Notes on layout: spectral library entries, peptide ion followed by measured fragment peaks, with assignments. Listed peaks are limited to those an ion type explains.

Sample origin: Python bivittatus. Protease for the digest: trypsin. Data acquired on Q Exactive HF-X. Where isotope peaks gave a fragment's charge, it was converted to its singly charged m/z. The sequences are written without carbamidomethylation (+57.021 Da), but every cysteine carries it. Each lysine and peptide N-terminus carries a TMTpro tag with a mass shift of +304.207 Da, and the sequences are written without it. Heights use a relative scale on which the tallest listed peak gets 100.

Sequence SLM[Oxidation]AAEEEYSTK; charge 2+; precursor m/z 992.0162
305.214		15.7 tag ion
364.251		5.7 a1
392.246		29.4 b1
451.320		31.3 y1
477.336		10.0 a2
487.320		2.9 b2-H2O
505.331		20.6 b2
552.368		19.9 y2
588.368		13.9 b3-CH4SO
639.400		28.7 y3
652.366		11.7 b3
659.404		13.8 b4-CH4SO
723.404		8.8 b4
730.442		11.9 b5-CH4SO
794.440		10.8 b5
802.463		24.4 y4
859.485		13.9 b6-CH4SO
923.482		9.7 b6
931.506		15.9 y5
988.527		11.3 b7-CH4SO
1052.525		7.4 b7
1060.548		15.5 y6
1117.569		19.4 b8-CH4SO
1171.588		2.7 y7-H2O
1181.568		10.5 b8
1189.592		14.2 y7
1260.628		15.4 y8
1280.633		14.1 b9-CH4SO
1331.666		14.1 y9
1344.631		7.7 b9
1367.666		8.0 b10-CH4SO
1414.703		11.1 y10-CH4SO
1431.665		4.4 b10
1468.712		3.3 b11-CH4SO
1527.791		6.3 y11-CH4SO
1983.023		100.0 precursor
Confidence: confident, 99%

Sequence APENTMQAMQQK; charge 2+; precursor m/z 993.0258
305.214		26.1 tag ion
348.256		26.9 a1
376.251		100.0 b1
451.320		38.4 y1
562.352		6.4 y2-NH3
579.379		18.9 y2
602.347		7.1 b3
690.411		7.6 y3-NH3
701.293		5.7 PENTMQ internal
707.438		15.6 y3
716.391		7.4 b4
817.437		8.9 b5
838.477		23.4 y4
909.514		21.6 y5
948.479		9.9 b6
1020.550		4.6 y6-NH3
1037.571		12.8 y6
1076.536		16.5 b7
1147.574		19.0 b8
1168.612		8.9 y7
1269.651		5.5 y8
1278.613		11.3 b9
1383.704		5.3 y9
1406.668		6.5 b10
1592.771		10.0 y11-NH3
1609.799		51.2 y11
Confidence: confident, 99%

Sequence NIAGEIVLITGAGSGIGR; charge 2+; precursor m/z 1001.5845
175.119		32.1 y1
305.214		61.3 tag ion
419.257		100.0 b1
504.347		32.1 a2
532.344		60.7 b2
546.301		10.5 y6
603.378		43.7 b3
660.401		13.2 b4
674.359		21.0 y8
761.450		13.9 a5
775.405		40.9 y9
789.443		57.9 b5
888.490		14.7 y10
902.527		50.9 b6
1100.642		48.4 y12
1114.680		38.3 b8
1213.727		45.9 y13
1227.768		19.3 b9
Confidence: confident, 99%